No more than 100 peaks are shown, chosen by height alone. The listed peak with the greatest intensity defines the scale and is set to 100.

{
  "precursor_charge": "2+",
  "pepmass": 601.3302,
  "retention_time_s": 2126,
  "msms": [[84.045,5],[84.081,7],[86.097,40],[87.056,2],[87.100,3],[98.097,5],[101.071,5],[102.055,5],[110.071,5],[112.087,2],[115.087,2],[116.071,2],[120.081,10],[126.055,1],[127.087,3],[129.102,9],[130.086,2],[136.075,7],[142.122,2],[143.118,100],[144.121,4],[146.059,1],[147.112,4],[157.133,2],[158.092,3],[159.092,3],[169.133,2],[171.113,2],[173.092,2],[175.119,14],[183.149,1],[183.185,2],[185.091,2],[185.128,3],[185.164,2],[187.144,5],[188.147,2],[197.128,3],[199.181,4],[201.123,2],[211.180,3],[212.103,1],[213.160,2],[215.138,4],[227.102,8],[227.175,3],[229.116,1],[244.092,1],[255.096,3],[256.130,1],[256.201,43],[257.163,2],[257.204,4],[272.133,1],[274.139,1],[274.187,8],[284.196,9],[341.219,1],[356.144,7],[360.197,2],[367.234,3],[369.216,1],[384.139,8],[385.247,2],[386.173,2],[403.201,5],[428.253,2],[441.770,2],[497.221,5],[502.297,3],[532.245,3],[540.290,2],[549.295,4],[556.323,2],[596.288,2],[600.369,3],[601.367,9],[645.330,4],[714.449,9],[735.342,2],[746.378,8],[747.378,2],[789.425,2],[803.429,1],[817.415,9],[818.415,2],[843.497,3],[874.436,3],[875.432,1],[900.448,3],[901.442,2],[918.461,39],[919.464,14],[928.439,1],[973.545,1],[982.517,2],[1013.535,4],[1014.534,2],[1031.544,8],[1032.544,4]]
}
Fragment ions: y1 = 175.119 | y3 = 403.201 | y4 = 532.245 | y5 = 645.330 | y6 = 746.378 | y7 = 817.415 | y8 = 918.461 | y9 = 1031.544 | b1 = 171.113 | b2 = 284.196 | b3 = 385.247 | y1-17 = 158.092 | y2-17 = 272.133 | y8-18 = 900.448 | y9-18 = 1013.535 | b3-18 = 367.234 | a1 = 143.118 | a2 = 256.201 | internal TA = 173.092 | internal LT-28 = 187.144 | internal LT-18 = 197.128 | internal LT = 215.138 | internal EN = 244.092 | internal TAT-18 = 256.130 | internal TAT = 274.139 | immonium E-18 = 84.045 | immonium L/I = 86.097 | immonium N = 87.056 | immonium E = 102.055 | immonium R-17 = 112.087 | immonium L/I+i = 87.100 | a1+i = 144.121 | internal LT-28+i = 188.147 | a2+i = 257.204 | y6+i = 747.378 | y7+i = 818.415 | y8+i = 919.464 | y9-18+i = 1014.534 | y9+i = 1032.544
Potential peptides:
#1 (cam)-ILTATIENNR - 0.85
Molecular formula: C50H88N16O18
Error: -0.3 ppm
Organism: Homo sapiens
Measured neutral mass: 1200.646 Da
Order not shown by the fragments: none

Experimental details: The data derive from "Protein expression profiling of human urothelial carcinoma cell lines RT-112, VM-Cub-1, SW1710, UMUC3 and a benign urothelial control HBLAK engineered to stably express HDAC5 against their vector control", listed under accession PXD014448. Source organism: Homo sapiens. Recorded for this sample: strain: RT-112; material: cultured cells; genotype: HDAC5 overexpression (lentiviral); health: urothelial carcinoma; medium: DMEM GlutaMAX with 10% fetal calf serum. The digest was prepared with trypsin. Acquisition: HCD on Q Exactive.